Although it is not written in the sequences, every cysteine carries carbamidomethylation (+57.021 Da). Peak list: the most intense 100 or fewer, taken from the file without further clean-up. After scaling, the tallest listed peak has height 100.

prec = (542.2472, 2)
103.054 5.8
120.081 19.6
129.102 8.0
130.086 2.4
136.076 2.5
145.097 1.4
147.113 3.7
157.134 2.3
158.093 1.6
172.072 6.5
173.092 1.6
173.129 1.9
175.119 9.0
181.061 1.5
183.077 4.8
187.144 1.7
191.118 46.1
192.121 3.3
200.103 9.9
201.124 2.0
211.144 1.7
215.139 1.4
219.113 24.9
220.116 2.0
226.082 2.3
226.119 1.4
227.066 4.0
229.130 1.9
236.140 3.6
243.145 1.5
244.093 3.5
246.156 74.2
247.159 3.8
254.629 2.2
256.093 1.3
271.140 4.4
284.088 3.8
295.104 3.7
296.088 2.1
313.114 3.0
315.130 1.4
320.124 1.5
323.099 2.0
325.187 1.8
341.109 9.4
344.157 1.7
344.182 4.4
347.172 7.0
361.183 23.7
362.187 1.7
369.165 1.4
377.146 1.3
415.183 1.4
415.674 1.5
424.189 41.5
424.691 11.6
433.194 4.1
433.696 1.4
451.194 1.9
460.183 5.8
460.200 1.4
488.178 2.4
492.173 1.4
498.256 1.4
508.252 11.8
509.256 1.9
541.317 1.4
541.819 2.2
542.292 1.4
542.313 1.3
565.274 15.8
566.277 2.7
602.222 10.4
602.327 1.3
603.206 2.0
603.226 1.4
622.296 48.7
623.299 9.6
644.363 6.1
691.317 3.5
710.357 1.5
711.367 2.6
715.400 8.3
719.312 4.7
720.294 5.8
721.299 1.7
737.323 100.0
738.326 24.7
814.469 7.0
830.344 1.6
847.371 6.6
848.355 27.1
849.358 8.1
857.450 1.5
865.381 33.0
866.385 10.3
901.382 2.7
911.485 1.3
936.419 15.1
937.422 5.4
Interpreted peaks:
175.12: y1 +R
246.16: y2 +A
361.18: y3 +D
508.25: y4 +F
565.27: y5 +G
622.30: y6 +G
737.32: y7 +N(+0.98)
369.17: y7^2+
865.38: y8 +Q
433.19: y8^2+
936.42: y9 +A
219.11: b2 +FA
347.17: b3 +Q
158.09: y1-NH3
229.13: y2-NH3
344.16: y3-NH3
719.31: y7-H2O
720.29: y7-NH3
847.37: y8-H2O
848.36: y8-NH3
424.19: y8-H2O^2+
460.20: y9-NH3^2+
191.12: a2
200.10: int(AQ)
244.09: int(QN(+0.98))
315.13: int(AQN(+0.98))
320.12: int(GFD)
377.15: int(N(+0.98)GGF)
120.08: imm F
192.12: a2 isotope
220.12: b2 isotope
247.16: y2 isotope
362.19: y3 isotope
424.69: y8-H2O^2+ isotope
433.70: y8^2+ isotope
509.26: y4 isotope
566.28: y5 isotope
623.30: y6 isotope
721.30: y7-NH3 isotope
738.33: y7 isotope
849.36: y8-NH3 isotope
866.39: y8 isotope
937.42: y9 isotope
Best hit: FAQN(+0.98)GGFDAR, probability 99%
Modifications: deamidation on N4
Calculated mass: 1082.4781 Da
Error: +1.6 ppm
Cleavages seen: 9 of 9
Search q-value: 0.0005
Source protein: SirA-like domain-containing protein (SMUL_2857, A0AA86AP47)
Species: Sulfurospirillum multivorans
Measured neutral mass: 1082.480 Da

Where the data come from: The study covers Sulfurospirillum multivorans and Sulfurospirillum cavolei NBRC 109482. Proteomics of Sulfurospirillum multivorans and Sulfurospirillum cavolei to study fermentative hydrogen production. Cells were grown on pyruvate alone (fermentation) or pyruvate with fumarate as electron acceptor (respiration), and their proteomes were compared to identify the hydrogenase and enzymes involved in fermentation. Experimental condition: material: cells; extract: crude extract, short SDS gel cleanup. Enzyme: trypsin. Data were collected with HCD fragmentation on Orbitrap Fusion.